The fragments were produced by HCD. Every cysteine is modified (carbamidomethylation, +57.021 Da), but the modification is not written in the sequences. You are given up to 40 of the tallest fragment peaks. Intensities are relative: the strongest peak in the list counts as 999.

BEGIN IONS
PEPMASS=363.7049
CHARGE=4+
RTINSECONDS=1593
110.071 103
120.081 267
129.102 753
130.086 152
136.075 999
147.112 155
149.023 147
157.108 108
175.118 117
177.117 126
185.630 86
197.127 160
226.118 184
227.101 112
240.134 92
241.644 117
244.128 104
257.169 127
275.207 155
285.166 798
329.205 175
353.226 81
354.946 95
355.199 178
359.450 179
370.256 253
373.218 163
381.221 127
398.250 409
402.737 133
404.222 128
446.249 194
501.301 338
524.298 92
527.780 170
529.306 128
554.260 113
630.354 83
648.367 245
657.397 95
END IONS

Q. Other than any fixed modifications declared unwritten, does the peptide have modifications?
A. Nope.

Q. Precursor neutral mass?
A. From (m/z − 1.00728) × 4 we get 1450.790 Da.

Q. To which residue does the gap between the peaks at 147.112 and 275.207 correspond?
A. The gap is 128.095, which matches lysine (K), residue mass 128.095.

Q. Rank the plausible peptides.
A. RQIYDKFPEKK
Assignment confidence: 99%

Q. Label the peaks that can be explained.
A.
y1: 147.112
y2: 275.207
y4: 501.301
y5: 648.367
y7^2: 446.249
y8^2: 527.780
b2: 285.166
b3: 398.250
y1-H2O: 129.102
y1-NH3: 130.086
y5-H2O: 630.354
b3-NH3: 381.221
a2: 257.169
a3: 370.256
p-NH3^4: 359.450
internal PE: 227.101
internal DK: 244.128
internal PEK: 355.199
internal YDKF: 554.260
imm. F: 120.081
imm. Y: 136.075

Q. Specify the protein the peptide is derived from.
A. Transcriptional enhancer factor TEF-3 (TEAD4, Q15561), residues 268 to 278 (other genes whose proteins hold it: 3).

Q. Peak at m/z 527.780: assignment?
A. The signal at m/z 527.780 is annotated y8^2: the last 8 residues (YDKFPEKK), charge 2+.

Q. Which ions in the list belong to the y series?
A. y1, y2, y4, y5, y7 and y8.